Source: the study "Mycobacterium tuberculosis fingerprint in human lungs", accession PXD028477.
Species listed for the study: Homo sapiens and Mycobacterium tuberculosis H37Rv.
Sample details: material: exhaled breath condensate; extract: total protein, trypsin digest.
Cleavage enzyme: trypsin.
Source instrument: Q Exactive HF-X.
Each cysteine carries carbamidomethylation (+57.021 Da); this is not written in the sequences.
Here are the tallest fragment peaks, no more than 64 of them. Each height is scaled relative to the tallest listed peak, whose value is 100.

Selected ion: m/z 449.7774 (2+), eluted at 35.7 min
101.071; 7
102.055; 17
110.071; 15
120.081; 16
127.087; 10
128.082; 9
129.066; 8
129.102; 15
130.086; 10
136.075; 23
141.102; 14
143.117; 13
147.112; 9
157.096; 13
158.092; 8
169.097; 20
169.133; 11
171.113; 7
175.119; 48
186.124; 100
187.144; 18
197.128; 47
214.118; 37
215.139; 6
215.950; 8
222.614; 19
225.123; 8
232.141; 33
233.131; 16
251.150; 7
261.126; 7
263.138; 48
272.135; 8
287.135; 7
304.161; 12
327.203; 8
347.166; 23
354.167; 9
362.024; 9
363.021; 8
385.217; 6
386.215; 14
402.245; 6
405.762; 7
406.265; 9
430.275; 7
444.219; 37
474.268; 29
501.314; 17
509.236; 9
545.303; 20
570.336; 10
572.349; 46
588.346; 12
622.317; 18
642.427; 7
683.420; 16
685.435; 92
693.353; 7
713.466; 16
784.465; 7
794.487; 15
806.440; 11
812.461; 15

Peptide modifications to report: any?
Negative.

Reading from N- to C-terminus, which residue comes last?
R (arginine).

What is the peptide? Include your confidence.
NVLAVINR 99%

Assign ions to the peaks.
175.119 → y(1)
402.245 → y(3)
501.314 → y(4)
572.349 → y(5)
685.435 → y(6)
214.118 → b(2)
327.203 → b(3)
158.092 → y(1)-17
272.135 → y(2)-17
385.217 → y(3)-17
186.124 → a(2)
Probably co-isolated: LHEELLAVPDGR (3+, m/z 450.25): y(2) 232.141, b(2) 251.150, y(3) 347.166, y(4) 444.219, b(4) 509.236, b(5) 622.317, b(7) 806.440